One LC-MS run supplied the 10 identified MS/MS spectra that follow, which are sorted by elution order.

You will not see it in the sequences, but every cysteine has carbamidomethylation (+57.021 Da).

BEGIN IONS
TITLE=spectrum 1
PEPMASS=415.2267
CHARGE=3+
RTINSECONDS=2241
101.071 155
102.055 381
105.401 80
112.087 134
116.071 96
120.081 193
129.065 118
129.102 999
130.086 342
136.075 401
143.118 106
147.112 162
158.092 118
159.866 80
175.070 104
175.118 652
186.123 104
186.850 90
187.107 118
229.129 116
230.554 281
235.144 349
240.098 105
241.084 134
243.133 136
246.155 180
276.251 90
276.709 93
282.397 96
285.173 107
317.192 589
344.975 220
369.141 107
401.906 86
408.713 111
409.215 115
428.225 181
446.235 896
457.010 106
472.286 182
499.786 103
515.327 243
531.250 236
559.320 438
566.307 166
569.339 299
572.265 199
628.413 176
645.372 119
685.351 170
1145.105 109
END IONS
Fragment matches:
y1: 175.118
y2: 246.155
y3: 317.192
y4: 446.235
y5: 559.320
b2: 186.123
b5: 572.265
b6: 685.351
y1-NH3: 158.092
y2-NH3: 229.129
y4-H2O: 428.225
Q immonium: 101.071
E immonium: 102.055
R-NH3 immonium: 112.087
Leading candidate: GKEQELLEAAR
Confidence in the match: 98%

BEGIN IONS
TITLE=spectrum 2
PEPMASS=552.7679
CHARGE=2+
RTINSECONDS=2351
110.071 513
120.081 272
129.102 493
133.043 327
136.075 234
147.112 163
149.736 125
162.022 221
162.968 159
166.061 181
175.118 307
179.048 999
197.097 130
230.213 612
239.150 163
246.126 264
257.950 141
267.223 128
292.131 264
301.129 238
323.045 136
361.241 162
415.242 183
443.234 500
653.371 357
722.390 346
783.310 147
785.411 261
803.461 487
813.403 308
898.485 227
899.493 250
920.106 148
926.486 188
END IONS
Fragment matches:
y1: 179.048
y2: 292.131
b4: 443.234
b6: 653.371
b7: 813.403
b8: 926.486
a4: 415.242
a7: 785.411
a8: 898.485
C(cam) immonium: 133.043
a8 isotope: 899.493
Leading candidate: RTGQPLCIC
Confidence in the match: 99%

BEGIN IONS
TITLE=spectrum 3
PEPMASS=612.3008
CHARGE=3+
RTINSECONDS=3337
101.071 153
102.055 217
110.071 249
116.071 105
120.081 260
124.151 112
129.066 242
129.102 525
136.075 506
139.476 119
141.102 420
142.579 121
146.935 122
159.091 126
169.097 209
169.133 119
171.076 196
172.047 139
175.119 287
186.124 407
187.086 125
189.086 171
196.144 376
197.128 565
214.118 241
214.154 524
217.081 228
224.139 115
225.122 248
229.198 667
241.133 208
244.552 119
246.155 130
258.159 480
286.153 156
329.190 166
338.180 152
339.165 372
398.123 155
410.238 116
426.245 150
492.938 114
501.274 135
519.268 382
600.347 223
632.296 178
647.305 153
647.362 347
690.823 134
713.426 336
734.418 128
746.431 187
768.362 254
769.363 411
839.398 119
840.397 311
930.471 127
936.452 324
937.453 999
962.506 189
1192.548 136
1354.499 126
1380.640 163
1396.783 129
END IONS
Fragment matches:
y1: 175.119
y4: 519.268
y5: 647.362
y6: 746.431
y8: 962.506
y10: 1192.548
y11++: 647.305
y12: 1380.640
y12++: 690.823
b2-H2O: 224.139
b2-NH3: 225.122
b3-H2O: 338.180
b3-NH3: 339.165
a1: 101.071
a2: 214.154
E immonium: 102.055
Leading candidate: QINVSTDDSEVKACLR
Confidence in the match: 99%

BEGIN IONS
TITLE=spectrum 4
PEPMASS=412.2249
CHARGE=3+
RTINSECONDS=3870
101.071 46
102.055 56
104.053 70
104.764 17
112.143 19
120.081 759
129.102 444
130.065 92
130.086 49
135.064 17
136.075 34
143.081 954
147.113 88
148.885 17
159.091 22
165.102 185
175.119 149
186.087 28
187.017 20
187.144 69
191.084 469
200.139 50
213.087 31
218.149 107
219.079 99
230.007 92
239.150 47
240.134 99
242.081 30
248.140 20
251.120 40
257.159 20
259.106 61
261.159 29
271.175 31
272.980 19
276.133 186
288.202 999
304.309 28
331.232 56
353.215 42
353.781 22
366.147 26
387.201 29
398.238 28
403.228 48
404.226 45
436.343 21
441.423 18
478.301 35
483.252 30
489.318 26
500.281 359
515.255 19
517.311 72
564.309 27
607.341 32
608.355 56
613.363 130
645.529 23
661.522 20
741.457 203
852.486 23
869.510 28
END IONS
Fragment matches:
y1: 175.119
y2: 288.202
y3: 403.228
y4: 500.281
y5: 613.363
y6: 741.457
y7: 869.510
b2: 219.079
b3: 366.147
y2-NH3: 271.175
y4-NH3: 483.252
y7-NH3: 852.486
a2: 191.084
int. PD: 213.087
int. FQ-CO: 248.140
int. QK: 257.159
int. FQ: 276.133
int. FQK: 404.226
int. FQKL: 517.311
Q immonium: 101.071
M immonium: 104.053
F immonium: 120.081
Leading candidate: SMFQKLPDIR
Confidence in the match: 99%

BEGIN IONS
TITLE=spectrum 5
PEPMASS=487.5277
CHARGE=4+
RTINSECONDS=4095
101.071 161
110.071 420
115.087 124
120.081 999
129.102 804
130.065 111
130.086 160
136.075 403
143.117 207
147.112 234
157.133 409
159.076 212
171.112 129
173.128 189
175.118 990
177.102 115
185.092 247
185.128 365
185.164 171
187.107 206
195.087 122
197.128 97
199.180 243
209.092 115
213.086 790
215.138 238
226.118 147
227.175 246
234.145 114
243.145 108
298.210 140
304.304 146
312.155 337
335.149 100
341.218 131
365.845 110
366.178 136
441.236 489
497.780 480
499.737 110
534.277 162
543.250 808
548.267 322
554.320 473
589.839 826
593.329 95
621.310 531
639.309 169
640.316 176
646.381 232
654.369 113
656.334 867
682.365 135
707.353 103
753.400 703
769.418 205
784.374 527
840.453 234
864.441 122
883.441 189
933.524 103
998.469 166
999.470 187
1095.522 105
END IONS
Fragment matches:
y1: 175.118
y7++: 441.236
y8++: 497.780
y9++: 554.320
y10++: 589.839
y11++: 646.381
b2: 243.145
b5: 543.250
b6: 656.334
b7: 769.418
b8: 840.453
y7-NH3: 864.441
b2-NH3: 226.118
b6-NH3: 639.309
int. LLA: 298.210
Q immonium: 101.071
H immonium: 110.071
Leading candidate: NKGQDLLALIVAQHRDR
Confidence in the match: 98%

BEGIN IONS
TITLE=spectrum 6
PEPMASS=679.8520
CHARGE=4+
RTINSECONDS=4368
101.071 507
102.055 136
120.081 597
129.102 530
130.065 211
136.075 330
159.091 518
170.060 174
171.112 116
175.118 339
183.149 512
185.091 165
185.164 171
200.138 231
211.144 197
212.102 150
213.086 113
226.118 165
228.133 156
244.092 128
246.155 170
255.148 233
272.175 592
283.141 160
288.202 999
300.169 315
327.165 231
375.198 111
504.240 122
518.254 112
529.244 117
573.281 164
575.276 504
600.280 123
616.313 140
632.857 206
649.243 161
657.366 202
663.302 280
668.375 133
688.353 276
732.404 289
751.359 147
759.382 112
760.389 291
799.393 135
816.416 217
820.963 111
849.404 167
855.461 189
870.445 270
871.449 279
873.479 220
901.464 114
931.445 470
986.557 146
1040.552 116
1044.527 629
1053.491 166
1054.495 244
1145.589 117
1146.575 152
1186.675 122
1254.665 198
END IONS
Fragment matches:
y1: 175.118
y2: 288.202
y4: 518.254
y6: 760.389
y7: 873.479
y8: 986.557
y10: 1186.675
y14++: 820.963
b2: 300.169
y7-H2O: 855.461
a2: 272.175
int. PDSYAD: 649.243
Q immonium: 101.071
Y immonium: 136.075
W immonium: 159.091
Leading candidate: WLQPDSYADPQKTSLILNKDDIR
Confidence in the match: 90%

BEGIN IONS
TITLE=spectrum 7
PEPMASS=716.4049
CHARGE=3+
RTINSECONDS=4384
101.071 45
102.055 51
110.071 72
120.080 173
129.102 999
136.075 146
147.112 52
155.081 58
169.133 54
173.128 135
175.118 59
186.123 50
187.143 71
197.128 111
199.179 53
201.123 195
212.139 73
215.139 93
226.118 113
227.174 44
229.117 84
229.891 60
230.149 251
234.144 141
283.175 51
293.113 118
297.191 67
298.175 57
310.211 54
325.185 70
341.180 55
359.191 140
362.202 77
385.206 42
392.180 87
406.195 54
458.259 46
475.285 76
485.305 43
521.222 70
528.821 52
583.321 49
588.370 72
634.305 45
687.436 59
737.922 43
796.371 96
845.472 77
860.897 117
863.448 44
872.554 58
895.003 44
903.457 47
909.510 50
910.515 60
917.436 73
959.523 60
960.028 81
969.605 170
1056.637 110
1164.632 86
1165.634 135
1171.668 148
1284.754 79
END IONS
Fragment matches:
y1: 147.112
y2: 234.144
y3: 362.202
y4: 475.285
y5: 588.370
y6: 687.436
y8: 872.554
y9: 969.605
y9++: 485.305
y10: 1056.637
y10++: 528.821
y11: 1171.668
y12: 1284.754
y15++: 845.472
y16++: 895.003
y17++: 959.523
b2: 230.149
b3: 359.191
b4: 458.259
b7: 863.448
y1-H2O: 129.102
b2-H2O: 212.139
b3-H2O: 341.180
int. PGK: 283.175
int. EVY: 392.180
int. YEL: 406.195
int. EVYE: 521.222
Q immonium: 101.071
E immonium: 102.055
Y immonium: 136.075
y17++ isotope: 960.028
Leading candidate: TKEVYELLDSPGKVLLQSK
Confidence in the match: 99%

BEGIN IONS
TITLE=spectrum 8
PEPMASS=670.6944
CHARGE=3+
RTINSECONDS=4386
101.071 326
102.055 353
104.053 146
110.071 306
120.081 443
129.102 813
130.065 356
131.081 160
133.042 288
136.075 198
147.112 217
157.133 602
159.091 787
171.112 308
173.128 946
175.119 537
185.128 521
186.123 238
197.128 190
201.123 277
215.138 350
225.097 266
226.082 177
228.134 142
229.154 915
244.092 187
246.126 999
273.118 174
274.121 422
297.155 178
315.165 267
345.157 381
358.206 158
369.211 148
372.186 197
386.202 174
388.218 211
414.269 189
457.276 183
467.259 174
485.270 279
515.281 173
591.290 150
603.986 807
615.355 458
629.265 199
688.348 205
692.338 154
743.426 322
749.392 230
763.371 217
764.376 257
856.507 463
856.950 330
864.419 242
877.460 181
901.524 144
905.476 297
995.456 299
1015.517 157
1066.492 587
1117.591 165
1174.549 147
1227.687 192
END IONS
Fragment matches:
y1: 147.112
y4: 388.218
y8: 901.524
y10: 1117.591
y16++: 856.950
y17++: 905.476
y17+++: 603.986
b2: 201.123
y1-H2O: 129.102
y2-H2O: 186.123
a2: 173.128
Q immonium: 101.071
E immonium: 102.055
M immonium: 104.053
Leading candidate: SIPPEGLAQSELMRLPSGK
Confidence in the match: 90%
Apparently also in the isolation window: LGGSAVISLEGKPL/2 at m/z 670.89, with b2 171.112, b3 228.134, y2 229.154, b4 315.165, b5 386.202, y4 414.269, b6 485.270, y7 743.426, y8 856.507, y13 1227.687

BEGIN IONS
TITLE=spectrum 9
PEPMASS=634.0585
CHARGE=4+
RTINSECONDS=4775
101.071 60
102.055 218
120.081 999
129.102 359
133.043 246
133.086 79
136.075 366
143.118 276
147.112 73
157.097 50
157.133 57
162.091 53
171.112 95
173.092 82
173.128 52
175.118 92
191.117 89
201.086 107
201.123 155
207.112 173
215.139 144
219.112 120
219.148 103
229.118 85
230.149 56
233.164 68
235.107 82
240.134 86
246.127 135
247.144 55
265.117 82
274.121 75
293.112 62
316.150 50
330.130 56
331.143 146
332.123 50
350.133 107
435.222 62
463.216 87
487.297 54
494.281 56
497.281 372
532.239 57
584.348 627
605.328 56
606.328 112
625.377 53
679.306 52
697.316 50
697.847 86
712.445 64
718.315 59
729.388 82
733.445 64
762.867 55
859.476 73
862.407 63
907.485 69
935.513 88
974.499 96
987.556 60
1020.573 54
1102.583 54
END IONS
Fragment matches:
y1: 175.118
y4: 487.297
y5: 584.348
y6: 712.445
y9: 987.556
y9++: 494.281
y10: 1102.583
y12++: 697.847
y15++: 862.407
b2: 235.107
b3: 350.133
b4: 463.216
b6: 697.316
b3-H2O: 332.123
b6-H2O: 679.306
a2: 207.112
a4: 435.222
int. SDL: 316.150
int. AEE: 330.130
E immonium: 102.055
F immonium: 120.081
Y immonium: 136.075
Leading candidate: FSDLFSLAEEYEDSSTKPPKSR
Confidence in the match: 99%

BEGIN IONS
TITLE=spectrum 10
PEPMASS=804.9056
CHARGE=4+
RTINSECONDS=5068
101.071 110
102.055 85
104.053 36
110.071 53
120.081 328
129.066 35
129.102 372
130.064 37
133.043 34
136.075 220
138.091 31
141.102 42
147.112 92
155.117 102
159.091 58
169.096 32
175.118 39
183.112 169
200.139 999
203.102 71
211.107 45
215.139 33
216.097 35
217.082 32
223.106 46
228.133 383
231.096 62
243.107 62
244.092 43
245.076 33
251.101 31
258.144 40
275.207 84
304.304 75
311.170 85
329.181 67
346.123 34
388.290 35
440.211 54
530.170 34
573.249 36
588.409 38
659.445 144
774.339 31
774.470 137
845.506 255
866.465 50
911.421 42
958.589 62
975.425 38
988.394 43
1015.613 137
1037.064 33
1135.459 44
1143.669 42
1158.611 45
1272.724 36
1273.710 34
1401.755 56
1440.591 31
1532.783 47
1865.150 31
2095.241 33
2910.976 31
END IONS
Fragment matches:
y1: 147.112
y2: 275.207
y3: 388.290
y5: 588.409
y6: 659.445
y7: 774.470
y8: 845.506
y9: 958.589
y10: 1015.613
y11: 1143.669
y13: 1401.755
y14: 1532.783
y16++: 866.465
y19++: 1037.064
b2: 228.133
b3: 329.181
b5: 573.249
y1-H2O: 129.102
b2-NH3: 211.107
b3-H2O: 311.170
b4-H2O: 440.211
a2: 200.139
int. TE-CO: 203.102
int. LT: 215.139
int. SQ: 216.097
int. ED-CO: 217.082
int. TE: 231.096
int. QN: 243.107
int. QD: 244.092
int. ED: 245.076
int. TED: 346.123
Q immonium: 101.071
E immonium: 102.055
M immonium: 104.053
Leading candidate: NLTEDNSQNQDLIAKMEEQGLADASLLKK
Confidence in the match: 99%

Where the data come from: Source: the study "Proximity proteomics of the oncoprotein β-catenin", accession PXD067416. The sample was sourced from Homo sapiens. Sample details: strain: HEK293T; material: cells, streptavidin pull-down of biotinylated proteins; treatment: biotin; dose: 500 µM biotin; time: 3 h biotin labelling; medium: DMEM with 10% fetal bovine serum. The peptides come from proteins digested with trypsin. Instrument = LTQ Orbitrap Velos; fragmentation = HCD.